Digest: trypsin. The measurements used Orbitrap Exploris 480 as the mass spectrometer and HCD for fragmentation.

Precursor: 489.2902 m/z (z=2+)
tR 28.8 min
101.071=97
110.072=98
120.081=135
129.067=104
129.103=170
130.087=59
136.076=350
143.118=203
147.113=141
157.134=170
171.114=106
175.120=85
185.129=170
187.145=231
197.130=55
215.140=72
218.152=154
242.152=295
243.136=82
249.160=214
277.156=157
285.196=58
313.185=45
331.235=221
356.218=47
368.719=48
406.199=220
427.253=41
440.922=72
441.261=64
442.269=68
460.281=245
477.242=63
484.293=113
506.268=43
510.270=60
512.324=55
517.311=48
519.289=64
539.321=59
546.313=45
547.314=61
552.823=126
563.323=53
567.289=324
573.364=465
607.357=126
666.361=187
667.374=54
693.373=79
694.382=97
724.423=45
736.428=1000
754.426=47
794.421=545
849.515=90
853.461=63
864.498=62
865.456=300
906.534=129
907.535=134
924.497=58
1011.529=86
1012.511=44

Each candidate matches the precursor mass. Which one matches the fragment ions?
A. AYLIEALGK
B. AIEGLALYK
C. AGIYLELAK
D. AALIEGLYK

Which one? C, AGIYLELAK.

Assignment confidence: confident, 99%
Annotation:
101.071 → a2
129.067 → b2
129.103 → y1-H2O
130.087 → y1-NH3
136.076 → immonium Y
147.113 → y1
218.152 → y2
242.152 → b3
331.235 → y3
356.218 → int. LEL
368.719 → y6^2
406.199 → int. YLE
442.269 → y4-H2O
460.281 → y4
519.289 → int. IYLE
573.364 → y5
736.428 → y6
849.515 → y7
906.534 → y8
907.535 → y8+i
Likely also present: IAGAVGFSTR, charge 2, m/z 489.77; its peaks: y1 175.120, b2 185.129, y4 510.270, y5 567.289, y6 666.361, y8 794.421, y9 865.456